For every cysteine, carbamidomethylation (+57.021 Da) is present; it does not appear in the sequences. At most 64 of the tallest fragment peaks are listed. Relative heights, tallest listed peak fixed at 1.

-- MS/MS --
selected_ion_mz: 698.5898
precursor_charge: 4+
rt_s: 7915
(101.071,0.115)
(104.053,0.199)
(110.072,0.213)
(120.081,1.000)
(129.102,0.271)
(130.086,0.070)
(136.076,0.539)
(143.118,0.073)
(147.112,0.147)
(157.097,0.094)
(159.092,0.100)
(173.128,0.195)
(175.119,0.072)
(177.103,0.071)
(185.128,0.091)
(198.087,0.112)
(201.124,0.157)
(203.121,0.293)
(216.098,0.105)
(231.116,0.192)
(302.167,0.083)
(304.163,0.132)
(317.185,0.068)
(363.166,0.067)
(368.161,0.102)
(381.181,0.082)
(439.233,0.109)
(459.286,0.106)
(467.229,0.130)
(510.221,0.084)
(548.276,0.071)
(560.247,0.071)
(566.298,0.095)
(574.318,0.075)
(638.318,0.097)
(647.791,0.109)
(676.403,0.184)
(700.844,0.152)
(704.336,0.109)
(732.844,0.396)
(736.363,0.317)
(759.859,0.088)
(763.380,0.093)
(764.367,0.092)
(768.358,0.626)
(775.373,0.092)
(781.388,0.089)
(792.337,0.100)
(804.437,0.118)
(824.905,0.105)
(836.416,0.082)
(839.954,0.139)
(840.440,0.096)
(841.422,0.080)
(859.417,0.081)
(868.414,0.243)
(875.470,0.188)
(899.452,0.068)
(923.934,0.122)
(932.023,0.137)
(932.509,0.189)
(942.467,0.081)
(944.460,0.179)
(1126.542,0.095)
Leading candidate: VGFYVNTFQSIAGLEENFHKEM[Oxidation]SK
Match probability: 99%
PTMs: oxidation on M22
Error: -0.8 ppm
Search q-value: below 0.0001
Order not fixed by the main ion series: V1-G2, N6-T7, F8-Q9, E15-F18, M22-S23
Ion assignments: [(120.081, "imm(F)"), (768.358, "y13^2"), (136.076, "imm(Y)"), (732.844, "y12^2"), (736.363, "y13-64^2"), (129.102, "a2"), (868.414, "y15^2"), (110.072, "imm(H)"), (104.053, "imm(M)"), (173.128, "internal SI-28"), (201.124, "internal SI"), (700.844, "y12-64^2"), (147.112, "y1"), (304.163, "b3"), (467.229, "b4"), (923.934, "y16-17^2"), (101.071, "imm(Q)"), (198.087, "internal NT-18"), (439.233, "a4"), (647.791, "y10^2"), (704.336, "y11^2"), (216.098, "internal NT"), (824.905, "y14^2"), (368.161, "internal GFY"), (638.318, "y5"), (566.298, "b5"), (157.097, "b2"), (763.380, "b7-18"), (764.367, "b7-17"), (775.373, "y6"), (185.128, "internal IA"), (781.388, "b7"), (510.221, "y4"), (381.181, "y3"), (836.416, "y15-64^2"), (859.417, "y15-18^2"), (574.318, "y5-64"), (130.086, "y1-17"), (363.166, "y3-18")]

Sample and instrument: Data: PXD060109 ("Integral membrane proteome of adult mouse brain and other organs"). Sample species: Mus musculus. The sample: genotype: wild type; material: skeletal muscle; extract: integral membrane fraction (carbonate-extracted); time: adult. Enzymatic digestion was performed using trypsin.